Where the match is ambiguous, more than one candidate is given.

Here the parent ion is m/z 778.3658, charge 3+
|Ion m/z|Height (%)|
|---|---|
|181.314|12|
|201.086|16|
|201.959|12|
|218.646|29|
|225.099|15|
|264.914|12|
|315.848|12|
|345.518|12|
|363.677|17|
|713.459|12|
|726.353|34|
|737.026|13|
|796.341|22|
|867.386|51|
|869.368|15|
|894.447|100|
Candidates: {"SHVDEEVAIAEQMPAPENNPR": "90%"}
PTMs: none
Calculated monoisotopic mass: 2332.0754 Da
Precursor error: +0.1 ppm
Intensity explained: 66%
Bonds covered: 5 of 20
Source protein: Pyruvate dehydrogenase E1 component subunit alpha (PDA1, A0A9P8NI02)
Protein positions: 358-378
Species: Aspergillus fumigatus
Measured neutral mass: 2332.076 Da
Stretches of unproven order: S1-H2, V3-V7, I9-M13, P14-A15, P16-R21
Peak assignments: 894.447 [y8], 867.386 [b8], 726.353 [y6], 796.341 [b7], 363.677 [y6++], 201.086 [AE internal], 225.099 [b2]

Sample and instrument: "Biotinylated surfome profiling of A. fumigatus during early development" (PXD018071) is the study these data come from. The sample was taken from Aspergillus fumigatus CEA10. The sample: strain: CEA10; extract: SDS buffer extract. Protease used: trypsin. The instrument used was Q Exactive HF.